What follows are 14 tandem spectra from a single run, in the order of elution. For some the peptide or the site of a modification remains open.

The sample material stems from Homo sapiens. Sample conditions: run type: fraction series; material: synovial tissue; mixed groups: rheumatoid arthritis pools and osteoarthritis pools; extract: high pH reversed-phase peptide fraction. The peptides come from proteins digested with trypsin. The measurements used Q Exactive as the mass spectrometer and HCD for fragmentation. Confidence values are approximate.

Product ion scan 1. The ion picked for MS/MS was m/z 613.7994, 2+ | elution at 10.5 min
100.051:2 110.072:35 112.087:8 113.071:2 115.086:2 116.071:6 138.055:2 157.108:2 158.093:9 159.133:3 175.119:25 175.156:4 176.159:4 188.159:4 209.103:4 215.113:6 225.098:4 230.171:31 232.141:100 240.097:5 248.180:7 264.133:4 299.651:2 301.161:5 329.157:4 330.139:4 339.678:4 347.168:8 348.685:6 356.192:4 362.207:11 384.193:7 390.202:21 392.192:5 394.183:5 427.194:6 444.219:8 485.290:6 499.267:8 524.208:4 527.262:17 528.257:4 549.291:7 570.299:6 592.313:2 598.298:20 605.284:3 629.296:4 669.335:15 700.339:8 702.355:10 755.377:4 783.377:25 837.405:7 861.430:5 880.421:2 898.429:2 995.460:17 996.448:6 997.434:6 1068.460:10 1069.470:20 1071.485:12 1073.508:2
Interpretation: (+229.16)-C(+57.02)HAANPN(+0.98)GR
Reliability: secure, 99%
PTMs: a TMT 6/10/11-plex tag on the N-terminus, carbamidomethylation on C1 and deamidation on N7; Molecular formula: C46[13C]4H80N17[15N]O16S; Share of listed intensity explained: 70%; Bonds covered: 8 of 8; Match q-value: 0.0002
Fragment assignments:
* 110.072 = imm. H
* 112.087 = imm. R-NH3
* 157.108 = y(1)-H2O
* 158.093 = y(1)-NH3
* 175.119 = y(1)
* 209.103 = int. HA
* 215.113 = y(2)-NH3
* 230.171 = whole tag
* 232.141 = y(2)
* 329.157 = y(3)-H2O
* 330.139 = y(3)-NH3
* 347.168 = y(3)
* 362.207 = a(1)
* 390.202 = b(1)
* 392.192 = b(5)++
* 394.183 = int. HAAN
* 427.194 = y(4)-NH3
* 444.219 = y(4)
* 499.267 = a(2)
* 527.262 = b(2)
* 570.299 = a(3)
* 598.298 = b(3)
* 605.284 = parent-NH3++
* 629.296 = y(6)
* 669.335 = b(4)
* 700.339 = y(7)
* 783.377 = b(5)
* 837.405 = y(8)
* 995.460 = b(7)

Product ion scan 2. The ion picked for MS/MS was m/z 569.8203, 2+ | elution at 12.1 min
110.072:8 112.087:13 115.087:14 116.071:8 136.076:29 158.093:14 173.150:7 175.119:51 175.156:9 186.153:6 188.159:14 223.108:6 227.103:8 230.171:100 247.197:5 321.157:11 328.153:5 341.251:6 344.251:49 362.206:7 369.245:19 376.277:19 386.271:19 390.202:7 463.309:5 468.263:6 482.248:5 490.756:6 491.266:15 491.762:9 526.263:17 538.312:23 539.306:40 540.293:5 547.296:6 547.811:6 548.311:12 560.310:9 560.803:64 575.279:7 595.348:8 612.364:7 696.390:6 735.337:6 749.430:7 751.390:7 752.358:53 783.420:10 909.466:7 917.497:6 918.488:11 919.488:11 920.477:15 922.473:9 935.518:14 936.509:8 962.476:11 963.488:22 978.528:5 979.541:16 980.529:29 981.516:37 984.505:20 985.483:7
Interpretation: (+229.16)-RPETSYR at M+1
Reliability: secure, 98%
PTMs: a TMT 6/10/11-plex tag on the N-terminus; Molecular formula: C46[13C]4H81N14[15N]O15; Share of listed intensity explained: 41%; Bonds covered: 4 of 6; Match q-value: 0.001
Fragment assignments:
* 112.087 = imm. R-NH3
* 136.076 = imm. Y
* 158.093 = y(1)-NH3
* 175.119 = y(1)
* 230.171 = whole tag
* 321.157 = y(2)-NH3
* 328.153 = y(5)++
* 386.271 = b(1)
* 526.263 = y(4)
* 560.310 = parent-H2O++
* 560.803 = parent-NH3++
* 612.364 = b(3)
* 696.390 = b(4)-NH3
* 735.337 = y(6)-NH3
* 752.358 = y(6)
* 783.420 = b(5)-NH3

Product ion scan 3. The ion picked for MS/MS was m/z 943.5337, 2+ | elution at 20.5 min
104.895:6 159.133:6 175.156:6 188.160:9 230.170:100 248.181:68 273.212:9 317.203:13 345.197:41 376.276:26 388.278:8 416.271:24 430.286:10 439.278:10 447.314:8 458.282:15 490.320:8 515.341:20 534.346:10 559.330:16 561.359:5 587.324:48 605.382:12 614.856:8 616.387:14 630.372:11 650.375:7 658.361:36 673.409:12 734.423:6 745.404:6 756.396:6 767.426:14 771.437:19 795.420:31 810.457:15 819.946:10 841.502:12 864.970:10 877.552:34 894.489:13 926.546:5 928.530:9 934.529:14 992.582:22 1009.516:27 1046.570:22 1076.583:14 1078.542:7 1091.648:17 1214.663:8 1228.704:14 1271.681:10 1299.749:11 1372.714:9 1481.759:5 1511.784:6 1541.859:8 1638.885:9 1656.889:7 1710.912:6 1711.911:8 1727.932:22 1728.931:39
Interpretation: (+229.16)-DVC(+57.02)K(+229.16)N(+0.98)YAEAK(+229.16)
Reliability: uncertain, 45%
Not ruled out: (+229.16)-DVC(+57.02)K(+229.16)NYAEAK(+229.16) at M+1, outside chance, 15%
Fragment assignments (best match):
* 230.170 = whole tag
* 317.203 = a(1)
* 345.197 = b(1)
* 376.276 = y(1)
* 416.271 = a(2)
* 430.286 = y(2)-NH3
* 447.314 = y(2)
* 559.330 = y(3)-NH3
* 630.372 = y(4)-NH3
* 810.457 = y(5)
* 1076.583 = b(5)

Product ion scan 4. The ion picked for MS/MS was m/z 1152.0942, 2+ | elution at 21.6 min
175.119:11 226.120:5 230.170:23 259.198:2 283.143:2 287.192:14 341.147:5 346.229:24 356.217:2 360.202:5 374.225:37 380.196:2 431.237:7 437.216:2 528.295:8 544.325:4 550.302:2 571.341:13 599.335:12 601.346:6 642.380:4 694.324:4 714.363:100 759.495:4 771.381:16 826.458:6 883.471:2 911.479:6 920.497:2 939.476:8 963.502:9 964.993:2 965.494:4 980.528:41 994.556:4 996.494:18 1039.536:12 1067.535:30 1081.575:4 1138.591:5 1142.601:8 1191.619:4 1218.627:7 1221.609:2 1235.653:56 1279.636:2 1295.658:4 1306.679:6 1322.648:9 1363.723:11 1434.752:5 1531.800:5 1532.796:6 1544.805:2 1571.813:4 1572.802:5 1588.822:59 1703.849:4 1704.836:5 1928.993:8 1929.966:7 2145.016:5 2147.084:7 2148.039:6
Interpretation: (+229.16)-GSPGADGPAGAPGTPGPQGIAGQR at M+1
Reliability: secure, 99%
PTMs: a TMT 6/10/11-plex tag on the N-terminus; Molecular formula: C94[13C]4H157N30[15N]O33; Share of listed intensity explained: 90%; Bonds covered: 20 of 23; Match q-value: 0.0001
Fragment assignments:
* 175.119 = y(1)
* 226.120 = int. PQ
* 230.170 = whole tag
* 259.198 = a(1)
* 283.143 = int. GPQ
* 287.192 = b(1)
* 341.147 = int. PGAD
* 346.229 = a(2)
* 356.217 = b(2)-H2O
* 360.202 = y(3)
* 374.225 = b(2)
* 380.196 = int. PGPQ
* 431.237 = y(4)
* 437.216 = int. PGPQG
* 528.295 = b(4)
* 544.325 = y(5)
* 550.302 = int. PGPQGI
* 571.341 = a(5)
* 599.335 = b(5)
* 601.346 = y(6)
* 714.363 = b(6)
* 771.381 = b(7)
* 826.458 = y(8)
* 883.471 = y(9)
* 911.479 = a(9)
* 939.476 = b(9)
* 963.502 = y(10)-NH3
* 964.993 = y(22)++
* 965.494 = y(22)++ 13C
* 980.528 = y(10)
* 996.494 = b(10)
* 1039.536 = a(11)
* 1067.535 = b(11)
* 1081.575 = y(11)
* 1138.591 = y(12)
* 1142.601 = parent-H2O++
* 1218.627 = y(13)-NH3
* 1221.609 = b(13)
* 1235.653 = y(13)
* 1306.679 = y(14)
* 1322.648 = b(14)
* 1363.723 = y(15)
* 1434.752 = y(16)
* 1531.800 = y(17)
* 1532.796 = y(17) 13C
* 1571.813 = y(18)-NH3
* 1588.822 = y(18)
* 1703.849 = y(19)

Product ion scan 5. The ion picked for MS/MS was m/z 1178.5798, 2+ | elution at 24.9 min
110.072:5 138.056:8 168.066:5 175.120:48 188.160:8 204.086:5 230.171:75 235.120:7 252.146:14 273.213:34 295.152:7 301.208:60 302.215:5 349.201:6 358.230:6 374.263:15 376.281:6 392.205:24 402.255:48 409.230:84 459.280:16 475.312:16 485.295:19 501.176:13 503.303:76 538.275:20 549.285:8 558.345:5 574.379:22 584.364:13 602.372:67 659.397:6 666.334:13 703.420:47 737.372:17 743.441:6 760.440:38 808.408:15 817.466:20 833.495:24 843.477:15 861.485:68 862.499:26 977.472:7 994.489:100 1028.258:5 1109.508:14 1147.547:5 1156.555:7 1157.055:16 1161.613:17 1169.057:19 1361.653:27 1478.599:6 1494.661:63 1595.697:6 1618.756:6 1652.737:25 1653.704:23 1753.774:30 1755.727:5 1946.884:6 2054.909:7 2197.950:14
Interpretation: (+229.16)-ATTVTGTPC(+57.02)QDWAAQEPHR at M+1
Reliability: secure, 99%
PTMs: a TMT 6/10/11-plex tag on the N-terminus and carbamidomethylation on C9; Molecular formula: C97[13C]4H156N29[15N]O33S; Share of listed intensity explained: 83%; Bonds covered: 15 of 18; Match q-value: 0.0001
Fragment assignments:
* 110.072 = imm. H
* 175.120 = y(1)
* 230.171 = whole tag
* 235.120 = int. PH
* 273.213 = a(1)
* 295.152 = y(2)-NH3
* 301.208 = b(1)
* 374.263 = a(2)
* 392.205 = y(3)-NH3
* 402.255 = b(2)
* 409.230 = y(3)
* 475.312 = a(3)
* 485.295 = b(3)-H2O
* 501.176 = int. PC(+57.02)QD
* 503.303 = b(3)
* 538.275 = y(4)
* 574.379 = a(4)
* 584.364 = b(4)-H2O
* 602.372 = b(4)
* 666.334 = y(5)
* 703.420 = b(5)
* 737.372 = y(6)
* 760.440 = b(6)
* 808.408 = y(7)
* 833.495 = a(7)
* 843.477 = b(7)-H2O
* 861.485 = b(7)
* 977.472 = y(8)-NH3
* 994.489 = y(8)
* 1109.508 = y(9)
* 1169.057 = parent-H2O++
* 1361.653 = b(11)
* 1494.661 = y(12)
* 1595.697 = y(13)
* 1618.756 = b(13)
* 1652.737 = y(14)
* 1753.774 = y(15)
* 1946.884 = b(16)
* 2054.909 = y(18)

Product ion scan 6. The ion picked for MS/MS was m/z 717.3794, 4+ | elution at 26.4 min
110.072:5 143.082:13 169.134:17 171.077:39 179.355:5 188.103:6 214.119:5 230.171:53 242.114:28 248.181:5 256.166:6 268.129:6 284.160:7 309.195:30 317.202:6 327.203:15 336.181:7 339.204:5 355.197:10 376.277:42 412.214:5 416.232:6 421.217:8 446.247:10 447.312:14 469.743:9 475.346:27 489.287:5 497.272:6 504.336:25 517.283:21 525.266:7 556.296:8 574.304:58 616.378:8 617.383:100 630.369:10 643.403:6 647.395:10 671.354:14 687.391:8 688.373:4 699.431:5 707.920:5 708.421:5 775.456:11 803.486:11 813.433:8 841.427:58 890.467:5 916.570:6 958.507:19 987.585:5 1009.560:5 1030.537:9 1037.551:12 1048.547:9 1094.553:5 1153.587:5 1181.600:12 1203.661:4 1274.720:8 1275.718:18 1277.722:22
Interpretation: (+229.16)-GETGPP(+15.99)GPVGSP(+15.99)GLP(+15.99)GAIGTDGTP(+15.99)GAK(+229.16)
Reliability: favoured, 75%
Fragment assignments:
* 143.082 = int. P(+15.99)G-CO
* 171.077 = int. P(+15.99)G
* 230.171 = whole tag
* 242.114 = int. P(+15.99)GA
* 268.129 = int. GPP(+15.99)
* 284.160 = int. P(+15.99)GL
* 309.195 = y(4)++
* 355.197 = int. LP(+15.99)GA
* 376.277 = y(1)
* 416.232 = b(2)
* 447.312 = y(2)
* 489.287 = a(3)
* 504.336 = y(3)
* 517.283 = b(3)
* 525.266 = int. P(+15.99)GLP(+15.99)GA
* 556.296 = b(4)-H2O
* 574.304 = b(4)
* 617.383 = y(4)
* 671.354 = b(5)
* 775.456 = y(6)
* 813.433 = a(7)
* 841.427 = b(7)
* 1009.560 = a(9)
* 1030.537 = y(9)-H2O
* 1037.551 = b(9)
* 1048.547 = y(9)
* 1181.600 = b(11)

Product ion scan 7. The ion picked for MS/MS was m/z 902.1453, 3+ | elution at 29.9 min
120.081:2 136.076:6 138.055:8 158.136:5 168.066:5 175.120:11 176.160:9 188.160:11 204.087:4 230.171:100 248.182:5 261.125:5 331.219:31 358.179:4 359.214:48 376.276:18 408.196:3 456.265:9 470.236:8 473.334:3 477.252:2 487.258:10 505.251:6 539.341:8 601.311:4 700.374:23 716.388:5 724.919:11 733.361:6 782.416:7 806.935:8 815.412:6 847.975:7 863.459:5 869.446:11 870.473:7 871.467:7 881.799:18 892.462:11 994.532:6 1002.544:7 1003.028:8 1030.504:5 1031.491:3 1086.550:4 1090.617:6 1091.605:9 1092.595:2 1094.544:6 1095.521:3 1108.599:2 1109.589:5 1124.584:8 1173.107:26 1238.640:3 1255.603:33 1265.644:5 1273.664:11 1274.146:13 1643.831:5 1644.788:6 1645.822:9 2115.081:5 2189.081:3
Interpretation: (+229.16)-EPPYFVEK(+229.16)PQSQDVNPNTR at M+1
Reliability: secure, 99%
PTMs: a TMT 6/10/11-plex tag on the N-terminus and a TMT 6/10/11-plex tag on K8; Molecular formula: C115[13C]8H189N29[15N]2O37; Share of listed intensity explained: 63%; Bonds covered: 13 of 18; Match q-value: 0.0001
Fragment assignments:
* 120.081 = imm. F
* 136.076 = imm. Y
* 175.120 = y(1)
* 230.171 = whole tag
* 261.125 = int. PY
* 331.219 = a(1)
* 358.179 = int. PPY
* 359.214 = b(1)
* 408.196 = int. PYF
* 456.265 = b(2)
* 470.236 = y(4)-NH3
* 487.258 = y(4)
* 505.251 = int. PPYF
* 601.311 = y(5)
* 700.374 = y(6)
* 716.388 = b(4)
* 724.919 = b(8)++
* 733.361 = int. PPYFVE
* 782.416 = y(18)+++
* 806.935 = y(12)++
* 815.412 = y(7)
* 863.459 = b(5)
* 871.467 = y(13)++
* 994.532 = y(15)++
* 1002.544 = b(13)++
* 1030.504 = y(9)
* 1124.584 = y(17)++
* 1173.107 = y(18)++
* 1255.603 = y(11)

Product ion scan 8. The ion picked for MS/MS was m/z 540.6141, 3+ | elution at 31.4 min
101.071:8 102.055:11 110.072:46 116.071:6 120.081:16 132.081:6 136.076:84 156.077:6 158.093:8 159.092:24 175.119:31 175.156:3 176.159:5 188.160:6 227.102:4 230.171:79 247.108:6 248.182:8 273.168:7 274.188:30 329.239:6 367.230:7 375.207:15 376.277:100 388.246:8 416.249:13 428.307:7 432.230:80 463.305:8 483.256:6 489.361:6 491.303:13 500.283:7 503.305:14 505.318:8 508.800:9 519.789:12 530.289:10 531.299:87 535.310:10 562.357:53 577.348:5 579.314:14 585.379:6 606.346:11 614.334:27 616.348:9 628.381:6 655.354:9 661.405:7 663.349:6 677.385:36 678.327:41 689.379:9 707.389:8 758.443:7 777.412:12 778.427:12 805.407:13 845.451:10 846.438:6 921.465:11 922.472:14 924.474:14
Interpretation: (+229.16)-SDVM(+15.99)YTDWK(+229.16) at M+1
Reliability: secure, 99%
PTMs: a TMT 6/10/11-plex tag on the N-terminus, oxidation on M4 and a TMT 6/10/11-plex tag on K9; Molecular formula: C67[13C]8H113N13[15N]2O22S; Share of listed intensity explained: 53%; Bonds covered: 6 of 8; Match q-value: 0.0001
Fragment assignments:
* 136.076 = imm. Y
* 159.092 = imm. W
* 230.171 = whole tag
* 273.168 = y(2)-NH3++
* 376.277 = y(1)
* 432.230 = b(2)
* 503.305 = a(3)
* 531.299 = b(3)
* 562.357 = y(2)
* 614.334 = b(4)-CH4SO
* 677.385 = y(3)
* 778.427 = y(4)
* 924.474 = y(5)-NH3

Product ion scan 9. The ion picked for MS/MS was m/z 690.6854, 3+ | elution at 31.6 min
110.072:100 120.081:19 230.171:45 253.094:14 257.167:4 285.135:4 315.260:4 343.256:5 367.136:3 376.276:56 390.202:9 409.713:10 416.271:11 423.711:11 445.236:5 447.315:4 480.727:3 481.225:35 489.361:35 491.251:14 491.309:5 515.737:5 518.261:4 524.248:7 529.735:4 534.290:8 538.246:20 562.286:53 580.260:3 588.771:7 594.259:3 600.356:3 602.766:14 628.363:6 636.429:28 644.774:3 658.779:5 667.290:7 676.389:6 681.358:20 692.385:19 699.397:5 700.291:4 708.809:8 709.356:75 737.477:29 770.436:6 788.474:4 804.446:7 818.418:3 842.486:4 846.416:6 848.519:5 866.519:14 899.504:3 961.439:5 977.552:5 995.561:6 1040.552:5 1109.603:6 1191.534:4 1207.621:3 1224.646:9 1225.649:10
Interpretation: (+229.16)-C(+57.02)TAFHDNEETFLK(+229.16)
Reliability: secure, 99%
PTMs: a TMT 6/10/11-plex tag on the N-terminus, carbamidomethylation on C1 and a TMT 6/10/11-plex tag on K13; Molecular formula: C86[13C]8H142N20[15N]2O28S; Share of listed intensity explained: 78%; Bonds covered: 12 of 12; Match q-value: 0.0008
Fragment assignments:
* 110.072 = imm. H
* 120.081 = imm. F
* 230.171 = whole tag
* 253.094 = int. HD
* 285.135 = int. FH
* 367.136 = int. HDN
* 376.276 = y(1)
* 390.202 = b(1)
* 423.711 = b(5)++
* 481.225 = b(6)++
* 489.361 = y(2)
* 491.251 = b(2)
* 529.735 = b(7)-NH3++
* 534.290 = a(3)
* 538.246 = b(7)++
* 562.286 = b(3)
* 594.259 = b(8)-NH3++
* 602.766 = b(8)++
* 636.429 = y(3)
* 658.779 = b(9)-NH3++
* 667.290 = b(9)++
* 681.358 = a(4)
* 708.809 = b(10)-H2O++
* 709.356 = b(4)
* 737.477 = y(4)
* 818.418 = a(5)
* 846.416 = b(5)
* 866.519 = y(5)
* 961.439 = b(6)
* 977.552 = y(6)-H2O
* 995.561 = y(6)
* 1109.603 = y(7)

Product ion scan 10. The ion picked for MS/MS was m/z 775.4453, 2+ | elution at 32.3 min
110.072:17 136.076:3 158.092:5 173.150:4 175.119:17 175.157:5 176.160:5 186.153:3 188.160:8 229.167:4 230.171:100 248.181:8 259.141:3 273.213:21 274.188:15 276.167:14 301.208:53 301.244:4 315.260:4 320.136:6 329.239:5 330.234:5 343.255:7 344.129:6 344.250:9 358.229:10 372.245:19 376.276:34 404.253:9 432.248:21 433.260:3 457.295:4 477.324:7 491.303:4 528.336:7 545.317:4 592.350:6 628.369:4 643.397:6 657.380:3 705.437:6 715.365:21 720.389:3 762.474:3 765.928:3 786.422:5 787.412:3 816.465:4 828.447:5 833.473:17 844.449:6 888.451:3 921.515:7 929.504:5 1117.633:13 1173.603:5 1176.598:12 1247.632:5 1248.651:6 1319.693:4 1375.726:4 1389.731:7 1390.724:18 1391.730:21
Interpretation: (+229.16)-QVAEEWVTK(+229.16) at M+2
Reliability: probable, 85%
PTMs: a TMT 6/10/11-plex tag on the N-terminus and a TMT 6/10/11-plex tag on K9; Molecular formula: C65[13C]8H116N14[15N]2O20; Share of listed intensity explained: 28%; Bonds covered: 7 of 8; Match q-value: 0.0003
Fragment assignments:
* 230.171 = whole tag
* 330.234 = a(1)
* 358.229 = b(1)
* 376.276 = y(1)
* 457.295 = b(2)
* 477.324 = y(2)
* 528.336 = b(3)
* 657.380 = b(4)
* 762.474 = y(4)
* 765.928 = parent-NH3++
* 786.422 = b(5)

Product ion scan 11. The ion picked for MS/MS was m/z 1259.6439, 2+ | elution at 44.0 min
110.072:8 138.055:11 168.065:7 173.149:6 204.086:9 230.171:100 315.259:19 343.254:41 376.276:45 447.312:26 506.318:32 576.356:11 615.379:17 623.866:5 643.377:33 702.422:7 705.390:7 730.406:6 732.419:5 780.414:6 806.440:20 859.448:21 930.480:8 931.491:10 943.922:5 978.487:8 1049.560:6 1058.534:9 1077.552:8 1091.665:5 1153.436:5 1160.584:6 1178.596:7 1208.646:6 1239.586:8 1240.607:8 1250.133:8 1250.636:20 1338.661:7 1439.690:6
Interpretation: (+229.16)-LYHSEAFTVNFGDTEEAK(+229.16) at M+2
Reliability: secure, 99%
PTMs: a TMT 6/10/11-plex tag on the N-terminus and a TMT 6/10/11-plex tag on K18; Molecular formula: C108[13C]8H172N24[15N]2O36; Share of listed intensity explained: 83%; Bonds covered: 15 of 17; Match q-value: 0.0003
Fragment assignments:
* 110.072 = imm. H
* 230.171 = whole tag
* 315.259 = a(1)
* 343.254 = b(1)
* 376.276 = y(1)
* 447.312 = y(2)
* 506.318 = b(2)
* 576.356 = y(3)
* 615.379 = a(3)
* 643.377 = b(3)
* 705.390 = y(4)
* 730.406 = b(4)
* 806.440 = y(5)
* 859.448 = b(5)
* 930.480 = b(6)
* 931.491 = b(6) 13C
* 978.487 = y(7)
* 1049.560 = a(7)
* 1077.552 = b(7)
* 1160.584 = b(8)-H2O
* 1178.596 = b(8)
* 1239.586 = y(9)
* 1250.133 = parent-NH3++
* 1250.636 = parent-NH3++ 13C
* 1338.661 = y(10)

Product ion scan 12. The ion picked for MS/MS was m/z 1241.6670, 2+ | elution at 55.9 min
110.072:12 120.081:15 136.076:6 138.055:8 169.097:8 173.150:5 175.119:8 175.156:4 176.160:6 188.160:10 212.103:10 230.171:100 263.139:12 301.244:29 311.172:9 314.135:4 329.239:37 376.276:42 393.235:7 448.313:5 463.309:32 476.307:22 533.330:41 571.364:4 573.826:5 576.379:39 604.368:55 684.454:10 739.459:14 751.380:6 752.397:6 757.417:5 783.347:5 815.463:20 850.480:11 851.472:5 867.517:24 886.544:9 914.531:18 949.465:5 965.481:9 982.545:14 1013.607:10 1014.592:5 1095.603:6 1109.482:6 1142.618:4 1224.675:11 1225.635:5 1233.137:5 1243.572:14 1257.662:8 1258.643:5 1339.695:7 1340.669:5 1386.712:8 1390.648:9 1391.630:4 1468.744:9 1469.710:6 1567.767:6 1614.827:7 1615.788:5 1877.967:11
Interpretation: (+229.16)-VFGAPNVVEDEIDQYLSK(+229.16) at M+1
Reliability: secure, 99%
PTMs: a TMT 6/10/11-plex tag on the N-terminus and a TMT 6/10/11-plex tag on K18; Molecular formula: C107[13C]8H179N23[15N]2O35; Share of listed intensity explained: 67%; Bonds covered: 15 of 17; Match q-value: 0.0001
Fragment assignments:
* 120.081 = imm. F
* 136.076 = imm. Y
* 169.097 = int. AP
* 212.103 = int. PN
* 230.171 = whole tag
* 301.244 = a(1)
* 311.172 = int. PNV
* 329.239 = b(1)
* 376.276 = y(1)
* 448.313 = a(2)
* 463.309 = y(2)
* 476.307 = b(2)
* 533.330 = b(3)
* 604.368 = b(4)
* 739.459 = y(4)
* 815.463 = b(6)
* 867.517 = y(5)
* 914.531 = b(7)
* 982.545 = y(6)
* 1013.607 = b(8)
* 1224.675 = y(8)
* 1257.662 = b(10)
* 1339.695 = y(9)
* 1386.712 = b(11)
* 1468.744 = y(10)
* 1614.827 = b(13)
* 1877.967 = y(14)

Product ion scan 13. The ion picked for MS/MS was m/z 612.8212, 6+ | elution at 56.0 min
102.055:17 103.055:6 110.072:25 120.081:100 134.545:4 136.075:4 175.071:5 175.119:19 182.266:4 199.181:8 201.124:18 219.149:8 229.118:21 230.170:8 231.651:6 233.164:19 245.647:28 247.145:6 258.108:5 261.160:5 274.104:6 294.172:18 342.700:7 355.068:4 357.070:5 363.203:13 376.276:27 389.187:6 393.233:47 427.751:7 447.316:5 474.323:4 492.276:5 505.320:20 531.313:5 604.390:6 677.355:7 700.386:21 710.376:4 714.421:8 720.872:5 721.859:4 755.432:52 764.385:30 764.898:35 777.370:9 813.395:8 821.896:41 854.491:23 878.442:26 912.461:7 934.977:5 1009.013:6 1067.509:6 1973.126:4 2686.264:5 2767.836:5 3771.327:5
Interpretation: (+229.16)-YPPPAVESDAADIVFLIDSSEGVRPDGFAHIR at M+2
Reliability: probable, 90%
PTMs: a TMT 6/10/11-plex tag on the N-terminus; Molecular formula: C163[13C]4H254N41[15N]O51; Share of listed intensity explained: 67%; Bonds covered: 12 of 31; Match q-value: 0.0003
Fragment assignments:
* 102.055 = imm. E
* 110.072 = imm. H
* 120.081 = imm. F
* 136.075 = imm. Y
* 175.071 = int. SS
* 175.119 = y(1)
* 201.124 = int. VE-CO
* 219.149 = int. VF-CO
* 229.118 = int. VE
* 230.170 = whole tag
* 233.164 = int. FL-CO
* 247.145 = int. VF
* 258.108 = int. DAA
* 261.160 = int. FL
* 274.104 = int. SDA
* 363.203 = int. PPPA
* 393.233 = b(1)
* 677.355 = y(12)++
* 700.386 = y(6)
* 720.872 = y(13)++
* 755.432 = b(5)
* 764.385 = y(14)++
* 813.395 = y(15)-NH3++
* 821.896 = y(15)++
* 854.491 = b(6)
* 878.442 = y(16)++
* 912.461 = y(8)
* 934.977 = y(17)++

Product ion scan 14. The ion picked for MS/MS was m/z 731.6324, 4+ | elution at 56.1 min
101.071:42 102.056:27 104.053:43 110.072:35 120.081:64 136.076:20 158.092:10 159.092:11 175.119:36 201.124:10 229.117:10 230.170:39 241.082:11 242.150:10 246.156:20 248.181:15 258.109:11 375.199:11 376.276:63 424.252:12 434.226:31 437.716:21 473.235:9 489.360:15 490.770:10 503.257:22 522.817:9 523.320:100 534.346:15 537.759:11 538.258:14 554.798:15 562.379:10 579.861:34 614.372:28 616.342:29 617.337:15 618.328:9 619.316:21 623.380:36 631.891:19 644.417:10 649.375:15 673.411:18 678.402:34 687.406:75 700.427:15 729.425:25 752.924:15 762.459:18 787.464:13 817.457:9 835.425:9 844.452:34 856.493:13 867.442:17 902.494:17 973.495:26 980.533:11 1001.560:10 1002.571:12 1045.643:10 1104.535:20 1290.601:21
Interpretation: (+229.16)-K(+229.16)LETDISQMQGEMEDILQEAR at M+1
Reliability: secure, 98%
PTMs: a TMT 6/10/11-plex tag on the N-terminus and a TMT 6/10/11-plex tag on K1; Molecular formula: C117[13C]8H210N30[15N]2O43S2; Share of listed intensity explained: 54%; Bonds covered: 15 of 20; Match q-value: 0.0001
Fragment assignments:
* 101.071 = imm. Q
* 102.056 = imm. E
* 104.053 = imm. M
* 158.092 = y(1)-NH3
* 175.119 = y(1)
* 201.124 = int. IS
* 229.117 = int. DI
* 230.170 = whole tag
* 242.150 = int. LQ
* 246.156 = y(2)
* 258.109 = int. QE
* 375.199 = y(3)
* 503.257 = y(4)
* 523.320 = b(5)++
* 579.861 = b(6)++
* 614.372 = b(7)-H2O++
* 616.342 = y(5)
* 623.380 = b(7)++
* 678.402 = b(8)-H2O++
* 687.406 = b(8)++
* 729.425 = y(6)
* 752.924 = b(9)++
* 844.452 = y(7)
* 973.495 = y(8)
* 1104.535 = y(9)
* 1290.601 = y(11)